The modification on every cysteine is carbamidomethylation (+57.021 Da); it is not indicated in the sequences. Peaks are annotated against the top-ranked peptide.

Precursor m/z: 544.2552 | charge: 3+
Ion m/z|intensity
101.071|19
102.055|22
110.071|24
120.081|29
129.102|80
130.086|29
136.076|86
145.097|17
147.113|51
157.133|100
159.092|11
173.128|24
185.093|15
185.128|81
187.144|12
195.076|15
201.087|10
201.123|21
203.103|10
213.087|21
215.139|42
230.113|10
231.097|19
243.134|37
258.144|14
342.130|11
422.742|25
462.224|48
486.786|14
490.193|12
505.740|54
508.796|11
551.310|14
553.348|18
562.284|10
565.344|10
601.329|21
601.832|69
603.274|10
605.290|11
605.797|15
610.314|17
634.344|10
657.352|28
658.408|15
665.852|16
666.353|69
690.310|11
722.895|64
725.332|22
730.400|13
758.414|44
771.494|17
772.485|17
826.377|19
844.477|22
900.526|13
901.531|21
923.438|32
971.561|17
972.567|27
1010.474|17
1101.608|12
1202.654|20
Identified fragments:
m/z 147.113: y1 +K
m/z 610.314: y4 +FCR
m/z 725.332: y5 +D
m/z 923.438: y7 +PT
m/z 462.224: y7^2
m/z 1010.474: y8 +S
m/z 505.740: y8^2
m/z 562.284: y9^2 +I
m/z 605.797: y10^2 +S
m/z 129.102: y1-18
m/z 130.086: y1-17
m/z 490.193: b4-18
m/z 603.274: b5-18
m/z 690.310: b6-18
m/z 101.071: a1
m/z 230.113: a2
m/z 102.055: imm(E)
m/z 120.081: imm(F)
m/z 136.076: imm(Y)
What it could be: {"QEYSISPTDFCRK": "confident, 99%"}
PTMs: only the fixed ones; Explained intensity: 34%; Cleavages seen: 7 of 12; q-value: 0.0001; From protein: Mitochondrial Rho GTPase 1 (RHOT1, Q8IXI2); Protein positions: 536-548; Protein's organism: Homo sapiens

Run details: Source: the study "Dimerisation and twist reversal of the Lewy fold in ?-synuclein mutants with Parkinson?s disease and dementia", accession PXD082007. The sample was taken from Homo sapiens. enzyme=trypsin. Peptides were fragmented with HCD.